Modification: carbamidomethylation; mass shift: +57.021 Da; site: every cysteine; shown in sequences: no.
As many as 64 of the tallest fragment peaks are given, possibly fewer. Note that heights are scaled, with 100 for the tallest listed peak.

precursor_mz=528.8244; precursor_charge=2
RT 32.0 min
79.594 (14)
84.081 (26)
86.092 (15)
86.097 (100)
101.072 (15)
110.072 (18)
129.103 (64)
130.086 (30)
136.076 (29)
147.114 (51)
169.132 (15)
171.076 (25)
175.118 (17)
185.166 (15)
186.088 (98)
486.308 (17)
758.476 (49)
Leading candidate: GQIKQELLK (prob. 90%)
Modified residues: none
Chemical formula: C47H85N13O14
Calculated monoisotopic mass: 1055.6339 Da
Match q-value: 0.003
Precursor neutral mass: 1055.634 Da
Peak labels: 147.114 y1, 758.476 y6, 186.088 b2, 129.103 y1-H2O, 130.086 y1-NH3, 84.081 imm(K-NH3), 86.097 imm(L/I), 101.072 imm(Q)

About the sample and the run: The sample is from Microbacterium sp. Experimental condition: strain: Viu2A. The proteins had been digested by trypsin. Acquired on Q Exactive HF.